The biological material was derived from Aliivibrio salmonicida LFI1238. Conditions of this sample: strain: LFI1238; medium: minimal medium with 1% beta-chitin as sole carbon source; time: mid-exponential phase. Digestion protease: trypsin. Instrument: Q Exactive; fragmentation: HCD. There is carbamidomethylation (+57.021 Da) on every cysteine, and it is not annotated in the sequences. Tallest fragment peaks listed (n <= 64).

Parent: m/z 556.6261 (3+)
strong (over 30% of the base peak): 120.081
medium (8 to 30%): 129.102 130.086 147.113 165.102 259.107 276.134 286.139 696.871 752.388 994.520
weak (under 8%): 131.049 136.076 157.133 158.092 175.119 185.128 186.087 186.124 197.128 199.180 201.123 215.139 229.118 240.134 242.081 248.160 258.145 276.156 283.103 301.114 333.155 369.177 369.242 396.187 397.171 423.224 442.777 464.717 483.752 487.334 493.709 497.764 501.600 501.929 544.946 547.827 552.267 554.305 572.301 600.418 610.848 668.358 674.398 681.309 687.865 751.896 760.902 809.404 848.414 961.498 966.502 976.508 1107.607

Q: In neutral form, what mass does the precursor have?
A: The neutral mass is 1666.856 Da, from (m/z − 1.00728) × 3.

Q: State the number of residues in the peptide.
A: Number of residues: 14.

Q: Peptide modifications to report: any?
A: No, none to report.

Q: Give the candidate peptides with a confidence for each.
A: FQGDLIGKKEEFEK
Confidence: 0.99

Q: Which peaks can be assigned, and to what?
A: imm F at 120.081, y1-H2O at 129.102, y1-NH3 at 130.086, y1 at 147.113, int(QG-CO) at 158.092, int(QG) at 186.087, int(GK) at 186.124, int(DL-CO) at 201.123, int(DL) at 229.118, y2-H2O at 258.145, b2-NH3 at 259.107, b2 at 276.134, y2 at 276.156, int(GDL) at 286.139, int(QGD) at 301.114, b3 at 333.155, y3 at 423.224, y8++ at 497.764, y4 at 552.267, y9++ at 554.305, y10++ at 610.848, y11++ at 668.358, y5 at 681.309, y13-H2O++ at 751.896, y13++ at 760.902, y6 at 809.404, y8-H2O at 976.508, y8 at 994.520, y9 at 1107.607